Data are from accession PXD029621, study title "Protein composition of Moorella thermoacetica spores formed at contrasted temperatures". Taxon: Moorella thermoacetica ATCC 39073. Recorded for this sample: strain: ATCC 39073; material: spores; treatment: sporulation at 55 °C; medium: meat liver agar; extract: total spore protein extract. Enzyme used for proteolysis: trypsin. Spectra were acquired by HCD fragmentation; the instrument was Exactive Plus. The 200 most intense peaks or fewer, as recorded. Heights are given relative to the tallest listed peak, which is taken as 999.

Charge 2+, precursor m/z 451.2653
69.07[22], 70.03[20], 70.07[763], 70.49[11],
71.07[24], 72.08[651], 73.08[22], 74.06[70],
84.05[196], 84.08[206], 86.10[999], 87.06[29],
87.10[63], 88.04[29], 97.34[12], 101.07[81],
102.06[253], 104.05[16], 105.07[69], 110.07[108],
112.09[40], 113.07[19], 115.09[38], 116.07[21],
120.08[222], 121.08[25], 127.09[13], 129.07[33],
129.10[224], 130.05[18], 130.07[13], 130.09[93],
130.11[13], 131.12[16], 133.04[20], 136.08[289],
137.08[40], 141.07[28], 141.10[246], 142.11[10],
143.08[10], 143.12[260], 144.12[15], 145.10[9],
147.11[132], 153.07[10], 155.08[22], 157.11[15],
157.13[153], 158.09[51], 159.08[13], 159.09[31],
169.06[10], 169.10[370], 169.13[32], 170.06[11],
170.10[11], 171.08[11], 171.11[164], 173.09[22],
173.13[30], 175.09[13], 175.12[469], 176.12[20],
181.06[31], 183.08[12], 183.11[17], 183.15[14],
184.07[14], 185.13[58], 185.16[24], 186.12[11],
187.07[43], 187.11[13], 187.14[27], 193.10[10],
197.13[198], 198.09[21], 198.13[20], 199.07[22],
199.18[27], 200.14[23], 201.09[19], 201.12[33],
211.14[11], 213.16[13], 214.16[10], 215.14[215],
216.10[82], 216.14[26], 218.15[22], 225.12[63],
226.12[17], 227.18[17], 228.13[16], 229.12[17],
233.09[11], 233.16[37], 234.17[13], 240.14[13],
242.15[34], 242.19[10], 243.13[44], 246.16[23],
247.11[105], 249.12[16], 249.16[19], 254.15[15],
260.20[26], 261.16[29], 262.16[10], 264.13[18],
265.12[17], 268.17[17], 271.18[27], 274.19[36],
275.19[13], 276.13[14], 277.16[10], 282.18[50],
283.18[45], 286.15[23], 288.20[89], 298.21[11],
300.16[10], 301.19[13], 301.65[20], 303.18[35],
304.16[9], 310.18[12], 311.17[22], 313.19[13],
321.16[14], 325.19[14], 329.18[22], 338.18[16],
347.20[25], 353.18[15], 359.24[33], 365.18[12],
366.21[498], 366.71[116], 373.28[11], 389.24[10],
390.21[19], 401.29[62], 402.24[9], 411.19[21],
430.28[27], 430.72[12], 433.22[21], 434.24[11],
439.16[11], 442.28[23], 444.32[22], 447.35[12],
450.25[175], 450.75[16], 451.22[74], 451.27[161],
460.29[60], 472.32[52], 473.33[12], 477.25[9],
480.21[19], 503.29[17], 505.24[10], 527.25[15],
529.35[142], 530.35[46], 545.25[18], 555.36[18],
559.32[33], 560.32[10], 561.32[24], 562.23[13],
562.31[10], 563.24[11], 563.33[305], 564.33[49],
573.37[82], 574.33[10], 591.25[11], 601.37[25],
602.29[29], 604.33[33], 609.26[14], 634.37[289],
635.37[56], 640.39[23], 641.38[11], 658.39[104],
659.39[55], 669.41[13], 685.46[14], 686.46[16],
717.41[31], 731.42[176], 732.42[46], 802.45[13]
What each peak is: 70.07 [immonium P] | 71.07 [immonium P 13C] | 72.08 [immonium V] | 73.08 [immonium V 13C] | 84.05 [immonium Q-NH3] | 86.10 [immonium L/I] | 87.10 [immonium L/I 13C] | 101.07 [immonium Q] | 112.09 [immonium R-NH3] | 120.08 [immonium F] | 121.08 [immonium F 13C] | 141.10 [int AP-CO] | 142.11 [int AP-CO 13C] | 143.12 [a2] | 144.12 [a2 13C] | 157.11 [y1-H2O] | 157.13 [int AI-CO] | 158.09 [y1-NH3] | 169.10 [int AP] | 170.10 [int AP 13C] | 171.11 [b2] | 175.12 [y1] | 176.12 [y1 13C] | 185.13 [int AI] | 233.16 [int IF-CO] | 234.17 [int IF-CO 13C] | 240.14 [int APA] | 261.16 [int IF] | 262.16 [int IF 13C] | 268.17 [b3] | 276.13 [int FQ] | 282.18 [int PAI] | 286.15 [y2-NH3] | 303.18 [y2] | 366.21 [y6^2] | 366.71 [y6^2 13C] | 433.22 [y3-NH3] | 451.27 [parent^2] | 563.33 [y4] | 564.33 [y4 13C] | 634.37 [y5] | 635.37 [y5 13C] | 731.42 [y6] | 732.42 [y6 13C]
Ranking:
#1 VAPAIFQR	98%
PTMs: none; Theoretical neutral mass: 900.5181 Da; Residues whose order the peaks leave open: V1-A2, I5-F6